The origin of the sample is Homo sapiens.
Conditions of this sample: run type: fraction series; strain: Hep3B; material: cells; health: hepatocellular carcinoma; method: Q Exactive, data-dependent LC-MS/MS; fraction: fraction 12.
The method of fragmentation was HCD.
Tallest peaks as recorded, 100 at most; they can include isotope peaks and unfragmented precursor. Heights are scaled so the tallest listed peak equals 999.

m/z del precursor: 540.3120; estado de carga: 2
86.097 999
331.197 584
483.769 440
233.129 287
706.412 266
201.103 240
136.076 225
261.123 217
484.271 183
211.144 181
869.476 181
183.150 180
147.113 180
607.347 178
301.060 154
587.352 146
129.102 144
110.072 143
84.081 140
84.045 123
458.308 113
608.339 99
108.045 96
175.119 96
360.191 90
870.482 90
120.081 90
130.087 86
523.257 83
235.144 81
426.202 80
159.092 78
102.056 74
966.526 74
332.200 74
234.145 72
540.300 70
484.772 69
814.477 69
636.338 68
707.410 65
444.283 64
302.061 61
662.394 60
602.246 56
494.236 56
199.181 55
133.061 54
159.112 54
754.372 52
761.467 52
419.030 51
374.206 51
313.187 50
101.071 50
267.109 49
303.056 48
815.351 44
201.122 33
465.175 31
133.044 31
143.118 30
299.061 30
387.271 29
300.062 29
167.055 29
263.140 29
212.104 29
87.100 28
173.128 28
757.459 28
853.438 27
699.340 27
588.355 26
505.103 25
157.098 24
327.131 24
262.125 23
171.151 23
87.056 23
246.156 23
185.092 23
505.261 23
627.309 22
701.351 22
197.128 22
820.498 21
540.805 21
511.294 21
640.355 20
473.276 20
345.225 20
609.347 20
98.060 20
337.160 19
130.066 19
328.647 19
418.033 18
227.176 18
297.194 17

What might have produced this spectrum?
LPYVYIPSK - 99%

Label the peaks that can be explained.
86.097 is Imm-L/I, 331.197 is y3, 483.769 is y8²⁺, 233.129 is PY-CO internal, 706.412 is y6, 136.076 is Imm-Y, 261.123 is PY internal, 484.271 is y8²⁺ iso1, 211.144 is b2, 869.476 is y7, 183.150 is a2, 147.113 is y1, 607.347 is y5, 129.102 is y1-H2O, 84.081 is Imm-K-NH3, 360.191 is PYV internal, 870.482 is y7 iso1, 130.087 is y1-NH3, 523.257 is PYVY internal, 235.144 is YV-CO internal, 426.202 is YVY internal, 966.526 is y8, 332.200 is y3 iso1, 234.145 is y2, 484.772 is y8²⁺ iso2, 636.338 is b5, 707.410 is y6 iso1, 444.283 is y4, 374.206 is b3, 313.187 is y3-H2O, 263.140 is YV internal, 87.100 is Imm-L/I iso1, 157.098 is PS-CO internal, 262.125 is PY internal iso1, 185.092 is PS internal, 473.276 is b4

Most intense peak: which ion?
What appears at m/z 86.097 is Imm-L/I, namely the immonium ion of leucine or isoleucine.

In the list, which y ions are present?
y1, y2, y3, y4, y5, y6, y7 and y8.

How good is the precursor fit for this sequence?
The error is +2.9 ppm relative to the theoretical m/z of 540.3104.